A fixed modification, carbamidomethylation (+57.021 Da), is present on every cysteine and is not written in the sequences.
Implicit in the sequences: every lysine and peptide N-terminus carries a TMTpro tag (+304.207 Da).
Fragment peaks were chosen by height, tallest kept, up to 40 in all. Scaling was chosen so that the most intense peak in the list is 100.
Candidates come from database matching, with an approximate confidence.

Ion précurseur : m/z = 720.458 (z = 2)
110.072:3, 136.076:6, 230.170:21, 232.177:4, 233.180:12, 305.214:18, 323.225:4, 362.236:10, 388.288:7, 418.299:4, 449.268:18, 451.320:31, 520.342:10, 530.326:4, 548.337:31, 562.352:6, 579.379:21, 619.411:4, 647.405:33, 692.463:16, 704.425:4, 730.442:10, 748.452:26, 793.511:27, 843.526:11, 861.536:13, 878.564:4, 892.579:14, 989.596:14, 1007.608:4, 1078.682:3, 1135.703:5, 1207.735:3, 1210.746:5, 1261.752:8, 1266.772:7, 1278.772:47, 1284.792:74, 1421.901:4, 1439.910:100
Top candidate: GSVVTLQK
How sure: almost certain
PTMs: only the fixed ones
Molecular formula: C52[13C]14H116N12[15N]4O18
Calculated mass: 1438.9005 Da
Bond coverage: 7 of 7
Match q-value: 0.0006
Protein: Aspartyl/asparaginyl beta-hydroxylase isoform X1 (ASPH, A0A9F2NPF5)
Location: 450-457
Species: Python bivittatus
Stretches of unproven order: none
Peak assignments: 305.214 intact tag; 362.236 b(1); 449.268 b(2); 451.320 y(1); 520.342 a(3); 530.326 b(3)-H2O; 548.337 b(3); 562.352 y(2)-NH3; 579.379 y(2); 619.411 a(4); 647.405 b(4); 692.463 y(3); 730.442 b(5)-H2O; 748.452 b(5); 793.511 y(4); 843.526 b(6)-H2O; 861.536 b(6); 892.579 y(5); 989.596 b(7); 1078.682 y(7); 1439.910 precursor

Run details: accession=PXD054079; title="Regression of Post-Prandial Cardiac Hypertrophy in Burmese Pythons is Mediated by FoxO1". The sample was prepared from Python bivittatus. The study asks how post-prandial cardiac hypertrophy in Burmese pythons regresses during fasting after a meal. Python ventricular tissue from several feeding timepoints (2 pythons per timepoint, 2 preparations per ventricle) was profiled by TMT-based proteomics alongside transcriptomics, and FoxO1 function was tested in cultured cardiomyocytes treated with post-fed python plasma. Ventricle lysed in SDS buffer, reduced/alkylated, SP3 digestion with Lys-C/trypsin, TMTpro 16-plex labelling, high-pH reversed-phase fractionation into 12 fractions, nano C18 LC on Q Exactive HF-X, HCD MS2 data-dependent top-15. Recorded for this sample: material: heart ventricle tissue; mixed: pooled feeding timepoints (TMT multiplex). Digestion of the proteins employed trypsin. Spectrometer: Q Exactive HF-X. The peak lists were processed by MaxQuant, which moves fragments of known charge to their 1+ m/z.